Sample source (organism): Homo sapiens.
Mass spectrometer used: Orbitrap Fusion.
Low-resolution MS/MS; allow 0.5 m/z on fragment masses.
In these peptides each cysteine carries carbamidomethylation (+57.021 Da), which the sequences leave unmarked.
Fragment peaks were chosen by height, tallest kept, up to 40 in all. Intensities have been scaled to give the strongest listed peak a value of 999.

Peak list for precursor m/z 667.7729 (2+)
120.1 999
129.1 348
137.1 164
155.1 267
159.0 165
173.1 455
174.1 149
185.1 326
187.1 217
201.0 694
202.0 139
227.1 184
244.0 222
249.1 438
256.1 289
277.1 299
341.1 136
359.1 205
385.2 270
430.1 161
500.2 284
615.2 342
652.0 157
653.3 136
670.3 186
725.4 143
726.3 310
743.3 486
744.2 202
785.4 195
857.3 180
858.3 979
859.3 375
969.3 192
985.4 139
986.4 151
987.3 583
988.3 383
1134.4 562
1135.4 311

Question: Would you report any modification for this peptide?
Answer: Yes. What should be reported: a heavy SILAC label on R11.

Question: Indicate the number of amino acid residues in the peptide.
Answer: Length: 11 residues.

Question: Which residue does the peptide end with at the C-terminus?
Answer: That is arginine (R).

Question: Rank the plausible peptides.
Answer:
#1 AEFEDQDDEAR(+10.01) (confident)

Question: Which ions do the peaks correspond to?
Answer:
- immonium F, 120.1
- a2, 173.1
- y1, 185.1
- b2, 201.0
- y2, 256.1
- y3, 385.2
- y7^2+, 430.1
- y4, 500.2
- y5, 615.2
- y6-H2O, 725.4
- y6, 743.3
- y6 isotope, 744.2
- y7, 858.3
- y7 isotope, 859.3
- y8-H2O, 969.3
- y8, 987.3
- y8 isotope, 988.3
- y9, 1134.4
- y9 isotope, 1135.4

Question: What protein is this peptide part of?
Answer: Ribosome biogenesis protein BMS1 homolog (BMS1, Q14692), residues 864 to 874.

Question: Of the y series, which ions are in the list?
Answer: y1, y2, y3, y4, y5, y6, y7, y8 and y9.